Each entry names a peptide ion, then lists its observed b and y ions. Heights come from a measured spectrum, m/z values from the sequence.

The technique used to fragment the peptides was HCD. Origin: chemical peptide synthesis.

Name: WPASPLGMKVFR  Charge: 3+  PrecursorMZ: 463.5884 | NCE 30
- 517.79[999] y9(2+)
- 601.84[989] y11(2+)
- 474.28[929] y8(2+)
- 947.55[559] y8
- 737.41[529] y6
- 553.31[330] y10(2+)
- 421.26[220] y3
- 1034.58[220] y9
- 549.35[170] y4
- 850.50[160] y7
- 425.75[120] y7(2+)
- 322.19[90] y2
- 680.39[90] y5
- 1105.62[80] y10
- 175.12[70] y1
- 369.21[60] y6(2+)
- 275.18[10] y4(2+)
- 284.14[10] b2
- 442.21[10] b4

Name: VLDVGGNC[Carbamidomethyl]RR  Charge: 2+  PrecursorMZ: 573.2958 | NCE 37
- 409.71[999] y7(2+)
- 175.12[310] y1
- 662.32[180] y5
- 328.19[170] b3
- 213.16[120] b2
- 523.76[90] y9(2+)
- 467.22[80] y8(2+)
- 360.17[60] y6(2+)
- 719.34[30] y6

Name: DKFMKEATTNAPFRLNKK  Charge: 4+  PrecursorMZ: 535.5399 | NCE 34
- 147.11[999] y1
- 645.37[628] y11(2+)
- 745.41[556] y13(2+)
- 680.89[515] y12(2+)
- 544.32[453] y9(2+)
- 632.68[433] y16(3+)
- 594.85[402] y10(2+)
- 244.13[381] b2
- 451.78[371] y7(2+)
- 809.46[330] y14(2+)
- 902.56[309] y7
- 275.21[237] y2
- 391.20[237] b3
- 487.30[206] y8(2+)
- 539.97[144] y14(3+)
- 390.19[134] b6(2+)
- 675.38[134] y17(3+)
- 583.65[103] y15(3+)
- 522.24[93] b4
- 425.71[82] b7(2+)

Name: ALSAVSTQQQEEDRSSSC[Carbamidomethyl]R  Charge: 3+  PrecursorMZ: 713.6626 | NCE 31
- 849.36[999] y14(2+)
- 898.90[629] y15(2+)
- 977.93[539] y17(2+)
- 805.84[190] y13(2+)
- 934.41[190] y16(2+)
- 185.13[140] b2
- 272.16[90] b3
- 755.32[90] y12(2+)
- 343.20[60] b4
- 691.29[60] y11(2+)
- 752.35[50] y6
- 175.12[30] y1
- 434.19[30] y7(2+)
- 442.27[30] b5
- 596.25[20] y5
- 627.26[20] y10(2+)
- 982.93[20] b18(2+)
- 498.71[10] y8(2+)